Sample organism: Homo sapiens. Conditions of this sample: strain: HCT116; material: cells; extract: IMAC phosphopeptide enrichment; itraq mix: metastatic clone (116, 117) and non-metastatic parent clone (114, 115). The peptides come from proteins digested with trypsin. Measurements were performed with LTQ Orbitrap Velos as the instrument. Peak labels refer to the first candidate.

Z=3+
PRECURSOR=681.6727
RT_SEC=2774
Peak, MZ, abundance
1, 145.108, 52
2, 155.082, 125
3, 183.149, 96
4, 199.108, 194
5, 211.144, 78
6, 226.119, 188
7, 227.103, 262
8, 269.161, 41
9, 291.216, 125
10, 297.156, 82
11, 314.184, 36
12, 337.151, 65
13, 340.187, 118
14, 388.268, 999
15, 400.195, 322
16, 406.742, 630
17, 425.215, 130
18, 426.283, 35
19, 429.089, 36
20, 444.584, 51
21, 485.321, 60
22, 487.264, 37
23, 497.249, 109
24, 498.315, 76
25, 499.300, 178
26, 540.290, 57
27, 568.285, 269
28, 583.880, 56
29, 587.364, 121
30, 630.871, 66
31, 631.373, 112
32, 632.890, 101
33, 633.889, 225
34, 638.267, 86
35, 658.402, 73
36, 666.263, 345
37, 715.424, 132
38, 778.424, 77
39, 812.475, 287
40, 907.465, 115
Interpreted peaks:
  388.268 y2
  406.742 y7++
  666.263 b5
  400.195 b3-H3PO4
  812.475 y7
  568.285 b5-H3PO4
  227.103 EP internal
  199.108 EP-CO internal
  226.119 QP internal
  499.300 y3-NH3
  715.424 y6
  425.215 PGAAQ internal
  155.082 PG internal
  291.216 y1
  587.364 y4
  340.187 PLE internal
  907.465 b8-H3PO4
  497.249 b4-H3PO4
  183.149 PL-CO internal
  638.267 a5
  297.156 AQP internal
  211.144 PL internal
  778.424 b7-H3PO4
  498.315 y3-H2O
  658.402 y5
  145.108 whole tag
Peptide call: [iTRAQ4plex]-EGS[Phospho]PAPLEPEPGAAQPK[iTRAQ4plex]
Certainty: 99%
Not ruled out: nothing close
Calculated monoisotopic mass: 2041.9965 Da
Explained intensity: 84%
Backbone bonds with an ion: 7 of 16
Protein: Forkhead box protein K2 (FOXK2, Q01167)
Protein positions: 396-412
Organism: Homo sapiens
Order not fixed by the main ion series: E1-A5, P6-E10, A14-Q15